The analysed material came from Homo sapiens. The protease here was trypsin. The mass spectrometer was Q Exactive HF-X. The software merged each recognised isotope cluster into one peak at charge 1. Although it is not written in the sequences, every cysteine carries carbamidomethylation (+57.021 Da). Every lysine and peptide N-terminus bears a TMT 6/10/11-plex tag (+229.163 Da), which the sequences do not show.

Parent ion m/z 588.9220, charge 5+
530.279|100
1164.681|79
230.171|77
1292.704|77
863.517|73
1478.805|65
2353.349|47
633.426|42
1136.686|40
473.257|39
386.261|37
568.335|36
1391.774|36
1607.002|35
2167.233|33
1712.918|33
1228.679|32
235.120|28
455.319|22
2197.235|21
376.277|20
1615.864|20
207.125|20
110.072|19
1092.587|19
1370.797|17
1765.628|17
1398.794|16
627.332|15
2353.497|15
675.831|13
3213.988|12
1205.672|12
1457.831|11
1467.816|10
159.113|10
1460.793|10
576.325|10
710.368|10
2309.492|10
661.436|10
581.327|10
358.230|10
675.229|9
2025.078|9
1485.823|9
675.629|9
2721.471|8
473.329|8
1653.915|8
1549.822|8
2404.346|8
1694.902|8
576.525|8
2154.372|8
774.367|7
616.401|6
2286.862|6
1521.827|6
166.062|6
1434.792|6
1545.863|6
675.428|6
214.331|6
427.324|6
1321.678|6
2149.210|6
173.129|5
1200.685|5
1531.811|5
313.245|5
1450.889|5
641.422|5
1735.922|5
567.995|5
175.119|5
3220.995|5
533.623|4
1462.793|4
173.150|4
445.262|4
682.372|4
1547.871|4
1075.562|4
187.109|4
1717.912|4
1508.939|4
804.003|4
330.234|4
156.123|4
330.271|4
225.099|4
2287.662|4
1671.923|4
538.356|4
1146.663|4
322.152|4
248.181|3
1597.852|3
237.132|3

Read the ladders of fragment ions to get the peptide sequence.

The precursor m/z of 588.9220 at charge 5+ translates to a neutral mass of 2939.574 Da.

Starting from water plus a proton (19.018), the y series reads from the C-terminus:
y1 376.277: +357.259 = K(+229.16)
y3 633.426: +257.149 = possibly R + T (order not shown)
y5 863.517: +230.091 = possibly E + T, or M + V (order not shown)
y7 1092.587: +229.070 = possibly D + N (order not shown)
y8 1205.672: +113.085 = L/I
y9 1292.704: +87.032 = S
y10 1391.774: +99.070 = V
y11 1478.805: +87.031 = S
y12 1615.864: +137.059 = H
y13 1712.918: +97.054 = P
y15 2167.233: +454.315 = possibly K(+229.16) + P (order not shown)
Between the last y ion and the whole peptide (MH+): 773.35 = an unread stretch

b ions: N-terminus first, starting mass one proton (1.007):
b1 358.230: +357.223 = Q with the terminal +229.16
b2 473.257: +115.027 = D
b3 530.279: +57.022 = G
b4 627.332: +97.053 = P
b5 774.367: +147.035 = M(+15.99)
b7 1228.679: +454.312 = possibly K(+229.16) + P (order not shown)
b9 1462.793: +234.114 = possibly A + Y, or F + S, or H + P (order not shown)
b10 1549.822: +87.029 = S
b12 1735.922: +186.100 = possibly S + V (order not shown)

These singly charged ions give only part of the sequence: QDGPM[Oxidation]<gap 454.312>PHSVSL<gap 229.070><gap 230.091><gap 257.149>K. L stands for leucine or isoleucine, which have the same mass.

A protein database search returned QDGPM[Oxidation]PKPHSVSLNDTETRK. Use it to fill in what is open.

454.312: PK[TMT6plex], 454.311 by calculation
229.070: ND, 229.070 by calculation
230.091: TE, 230.090 by calculation
257.149: TR, 257.149 by calculation
The peptide's calculated mass is 2939.574 Da.

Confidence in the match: near certain
Assignments:
ion	m/z
b3	530.279
b7-CH4SO	1164.681
intact tag	230.171
y9	1292.704
y5	863.517
y11	1478.805
y3	633.426
b2	473.257
y10	1391.774
y15	2167.233
y13	1712.918
b7	1228.679
PH internal	235.120
PK internal	455.319
y1	376.277
y12	1615.864
PH-CO internal	207.125
H immonium	110.072
y7	1092.587
b9-CH4SO	1398.794
b4	627.332
y8	1205.672
SV-CO internal	159.113
y11-H2O	1460.793
b5-CH4SO	710.368
b1	358.230
b10-CH4SO	1485.823
b10	1549.822
y18-CH4SO	2404.346
y13-H2O	1694.902
b5	774.367
y3-NH3	616.401
a10	1521.827
a9	1434.792
PK-CO internal	427.324
y15-H2O	2149.210
a7	1200.685
b10-H2O	1531.811
b12	1735.922
b9	1462.793
a2	445.262
y7-NH3	1075.562
SV internal	187.109
b12-H2O	1717.912
a1	330.234
HS internal	225.099
b12-CH4SO	1671.923
PHS internal	322.152
y12-H2O	1597.852